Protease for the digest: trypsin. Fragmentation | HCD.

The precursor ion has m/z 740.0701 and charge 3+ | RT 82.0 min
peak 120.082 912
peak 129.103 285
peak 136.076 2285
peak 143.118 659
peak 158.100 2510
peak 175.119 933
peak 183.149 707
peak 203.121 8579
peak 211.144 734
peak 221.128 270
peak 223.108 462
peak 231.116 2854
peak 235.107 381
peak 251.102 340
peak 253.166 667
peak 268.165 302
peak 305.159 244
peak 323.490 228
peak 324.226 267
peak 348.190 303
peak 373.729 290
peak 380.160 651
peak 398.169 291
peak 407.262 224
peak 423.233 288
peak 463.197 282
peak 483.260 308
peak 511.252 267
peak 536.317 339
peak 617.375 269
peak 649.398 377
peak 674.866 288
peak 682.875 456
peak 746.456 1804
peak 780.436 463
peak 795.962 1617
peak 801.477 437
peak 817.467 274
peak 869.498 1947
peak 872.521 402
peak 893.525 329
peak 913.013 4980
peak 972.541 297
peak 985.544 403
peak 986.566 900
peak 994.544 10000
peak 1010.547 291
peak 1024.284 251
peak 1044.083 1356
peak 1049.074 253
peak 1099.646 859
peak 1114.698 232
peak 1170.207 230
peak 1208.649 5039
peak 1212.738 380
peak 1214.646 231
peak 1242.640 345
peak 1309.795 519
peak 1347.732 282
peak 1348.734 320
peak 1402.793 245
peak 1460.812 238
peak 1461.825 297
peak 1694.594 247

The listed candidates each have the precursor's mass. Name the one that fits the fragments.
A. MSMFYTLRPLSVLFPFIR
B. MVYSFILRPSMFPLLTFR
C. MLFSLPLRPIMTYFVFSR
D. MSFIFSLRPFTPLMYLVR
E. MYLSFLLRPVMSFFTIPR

MVYSFILRPSMFPLLTFR, choice B.

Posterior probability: 0.99
Assigned peaks: 120.082 -> imm F | 136.076 -> imm Y | 175.119 -> y1+ | 183.149 -> internal PL-CO | 203.121 -> a2+ | 211.144 -> internal PL | 223.108 -> internal YS-CO | 231.116 -> b2+ | 235.107 -> internal SF | 251.102 -> internal YS | 305.159 -> y2-NH3+ | 324.226 -> internal PLL | 348.190 -> internal SFI | 373.729 -> y6++ | 380.160 -> internal YSF-H2O | 398.169 -> internal YSF | 423.233 -> y3+ | 463.197 -> b4-H2O+ | 511.252 -> internal YSFI | 536.317 -> y4+ | 649.398 -> y5+ | 682.875 -> y11++ | 746.456 -> y6+ | 795.962 -> y13++ | 869.498 -> y14++ | 893.525 -> y7+ | 913.013 -> y15++ | 985.544 -> y16-H2O++ | 994.544 -> y16++ | 1010.547 -> b8+ | 1044.083 -> y17++ | 1208.649 -> y10+ | 1347.732 -> y11-NH3+ | 1348.734 -> y11-NH3+ iso1 | 1460.812 -> y12-NH3+ | 1461.825 -> y12-NH3+ iso1